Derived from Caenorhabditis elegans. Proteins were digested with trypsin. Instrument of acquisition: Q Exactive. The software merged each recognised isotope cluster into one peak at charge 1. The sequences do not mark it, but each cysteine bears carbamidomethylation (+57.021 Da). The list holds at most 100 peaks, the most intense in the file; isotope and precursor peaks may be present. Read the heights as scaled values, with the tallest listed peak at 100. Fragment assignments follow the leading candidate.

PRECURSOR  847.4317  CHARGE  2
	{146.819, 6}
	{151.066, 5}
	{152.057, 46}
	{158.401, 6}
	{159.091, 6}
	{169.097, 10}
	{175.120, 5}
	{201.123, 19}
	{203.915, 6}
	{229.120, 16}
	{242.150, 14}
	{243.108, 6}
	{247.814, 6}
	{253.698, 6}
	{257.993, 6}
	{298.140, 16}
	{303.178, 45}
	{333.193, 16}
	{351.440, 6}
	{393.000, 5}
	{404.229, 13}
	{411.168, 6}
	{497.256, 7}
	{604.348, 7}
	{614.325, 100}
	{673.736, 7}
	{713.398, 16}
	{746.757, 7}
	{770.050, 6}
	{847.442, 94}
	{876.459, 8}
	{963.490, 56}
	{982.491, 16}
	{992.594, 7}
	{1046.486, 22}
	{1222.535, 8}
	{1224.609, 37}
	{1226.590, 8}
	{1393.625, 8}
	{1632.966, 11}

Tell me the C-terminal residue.
That is arginine (R).

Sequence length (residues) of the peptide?
It contains 14 residues.

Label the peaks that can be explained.
614.325 (y5), 963.490 (y8), 303.178 (y2), 1224.609 (y10), 201.123 (a2), 713.398 (y6), 229.120 (b2), 242.150 (int(LQ)), 876.459 (y7), 243.108 (int(QN)), 175.120 (y1)

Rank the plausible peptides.
DILQNFSYVPVDQR
Chance of being right: 99%

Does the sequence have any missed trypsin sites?
It has none.

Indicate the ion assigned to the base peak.
Peak at m/z 614.325, assigned y5: the last 5 residues (PVDQR), charge 1+.

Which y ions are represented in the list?
y1, y2, y5, y6, y7, y8 and y10.

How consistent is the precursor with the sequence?
Theory gives m/z 847.4308; the error is then +1.0 ppm.